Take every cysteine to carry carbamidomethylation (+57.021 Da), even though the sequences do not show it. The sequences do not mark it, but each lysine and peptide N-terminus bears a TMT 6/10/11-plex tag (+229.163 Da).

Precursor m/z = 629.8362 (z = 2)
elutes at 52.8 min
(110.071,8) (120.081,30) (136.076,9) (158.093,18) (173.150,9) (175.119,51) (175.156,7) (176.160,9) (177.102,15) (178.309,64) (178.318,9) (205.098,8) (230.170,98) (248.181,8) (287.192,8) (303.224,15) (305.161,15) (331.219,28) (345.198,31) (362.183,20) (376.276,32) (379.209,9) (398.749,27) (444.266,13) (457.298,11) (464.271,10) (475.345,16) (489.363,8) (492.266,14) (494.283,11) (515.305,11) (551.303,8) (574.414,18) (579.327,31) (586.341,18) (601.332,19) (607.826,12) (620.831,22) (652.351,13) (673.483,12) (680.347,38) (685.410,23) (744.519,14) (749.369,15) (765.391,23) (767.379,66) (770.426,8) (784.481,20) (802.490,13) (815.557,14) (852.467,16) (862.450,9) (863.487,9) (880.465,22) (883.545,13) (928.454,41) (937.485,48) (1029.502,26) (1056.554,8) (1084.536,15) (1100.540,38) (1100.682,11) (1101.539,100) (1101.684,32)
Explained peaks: 120.081 immonium F, 136.076 immonium Y, 158.093 y1-NH3+, 175.119 y1+, 230.170 tag ion, 303.224 a1+, 305.161 y2-NH3+, 331.219 b1+, 362.183 y3-NH3+, 379.209 y3+, 494.283 b2+, 551.303 b3+, 579.327 y5+, 620.831 precursor-H2O++, 652.351 a4+, 680.347 b4+, 749.369 b5-H2O+, 765.391 y7+, 767.379 b5+, 852.467 a6+, 862.450 b6-H2O+, 880.465 b6+, 928.454 y8+, 937.485 b7+
First choice: TYGESIGFR (confident, 99%)
PTMs: only the fixed ones | Explained intensity: 47% | Backbone bonds with an ion: 8 of 8 | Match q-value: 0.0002 | Order not shown by the fragments: none
Likely co-fragmented peptide: DVAAVVVK/2 at m/z 629.91, with 376.276 y1+, 444.266 b2+, 475.345 y2+, 515.305 b3+, 574.414 y3+, 586.341 b4+, 673.483 y4+, 685.410 b5+, 744.519 y5+, 784.481 b6+, 815.557 y6+, 883.545 b7+

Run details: The sample is from Arabidopsis thaliana. Sample conditions: strain: Col-4; material: seedlings; genotype: wild type; medium: half-strength Murashige and Skoog, 1% sucrose, agar; fraction: 5. The proteins underwent trypsin digestion. The mass spectrometer used was Orbitrap Fusion Lumos, with HCD as the fragmentation method.